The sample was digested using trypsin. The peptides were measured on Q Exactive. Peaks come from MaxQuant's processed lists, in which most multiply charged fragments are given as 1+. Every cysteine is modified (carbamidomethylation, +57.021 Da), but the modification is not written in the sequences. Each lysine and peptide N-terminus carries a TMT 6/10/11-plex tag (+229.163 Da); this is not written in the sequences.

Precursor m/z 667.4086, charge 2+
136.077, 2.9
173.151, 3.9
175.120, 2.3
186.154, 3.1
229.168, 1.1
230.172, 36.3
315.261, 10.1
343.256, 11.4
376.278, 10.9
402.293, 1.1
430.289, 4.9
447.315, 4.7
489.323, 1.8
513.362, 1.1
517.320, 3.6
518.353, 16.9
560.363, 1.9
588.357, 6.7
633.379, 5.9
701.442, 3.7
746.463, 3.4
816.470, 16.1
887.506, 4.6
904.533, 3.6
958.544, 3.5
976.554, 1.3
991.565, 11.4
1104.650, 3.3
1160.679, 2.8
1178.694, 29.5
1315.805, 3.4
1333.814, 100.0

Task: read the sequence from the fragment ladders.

A precursor at m/z 667.4086 with charge 2+ means a neutral mass of 1332.803 Da.

y ladder from the C-terminus, baseline water + proton = 19.018:
y1 376.278: +357.260 = K(+229.16)
y2 447.315: +71.037 = A
y3 518.353: +71.038 = A
y4 633.379: +115.026 = D
y5 746.463: +113.084 = L/I
y7 904.533: +158.070 = a gap that could be A + S, or G + T
y8 991.565: +87.032 = S
From the last y ion to the intact peptide (MH+): 342.24 = L/I with the terminal +229.16

b ladder, read from the N-terminal end, beginning with a proton (1.007):
b1 343.256: +342.249 = L/I with the terminal +229.16
b2 430.289: +87.033 = S
b3 517.320: +87.031 = S
b4 588.357: +71.037 = A
b5 701.442: +113.085 = L/I
b6 816.470: +115.028 = D
b7 887.506: +71.036 = A
b8 958.544: +71.038 = A
Whole peptide (MH+, less water) minus the last b ion: 357.26 = K(+229.16)

The sequence assigned to this spectrum is ISSALDAAK, and its computed mass is 1332.802 Da. The mass differences alone cannot distinguish L from I.

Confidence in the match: very high
Marked peaks:
ion	m/z
cleaved tag	230.172
a1	315.261
b1	343.256
y1	376.278
a2	402.293
b2	430.289
y2	447.315
a3	489.323
b3	517.320
y3	518.353
a4	560.363
b4	588.357
y4	633.379
b5	701.442
y5	746.463
b6	816.470
b7	887.506
y7	904.533
b8	958.544
y8	991.565
p	1333.814